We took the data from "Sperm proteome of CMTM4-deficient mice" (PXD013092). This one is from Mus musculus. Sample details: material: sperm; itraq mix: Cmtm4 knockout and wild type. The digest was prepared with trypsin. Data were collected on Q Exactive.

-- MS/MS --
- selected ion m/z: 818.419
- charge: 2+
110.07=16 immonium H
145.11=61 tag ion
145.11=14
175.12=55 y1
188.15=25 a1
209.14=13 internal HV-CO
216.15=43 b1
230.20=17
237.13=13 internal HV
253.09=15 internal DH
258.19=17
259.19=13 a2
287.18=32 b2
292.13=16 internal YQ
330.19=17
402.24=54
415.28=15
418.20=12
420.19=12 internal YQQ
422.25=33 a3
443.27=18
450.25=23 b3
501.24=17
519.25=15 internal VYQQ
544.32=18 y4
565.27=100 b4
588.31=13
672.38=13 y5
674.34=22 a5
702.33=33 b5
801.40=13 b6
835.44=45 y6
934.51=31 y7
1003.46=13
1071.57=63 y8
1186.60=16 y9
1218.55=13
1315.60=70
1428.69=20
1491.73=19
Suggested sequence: (+144.10)-AAYDHVYQQLQR
Estimated probability: 99%
Formula: C70[13C]3H110N21[15N]O21
Intensity explained: 69%
Bonds covered: 9 of 11
Protein match: Coiled-coil domain-containing protein 63 (Ccdc63, Q8CDV6)
Residues whose order the peaks leave open: Q9-Q11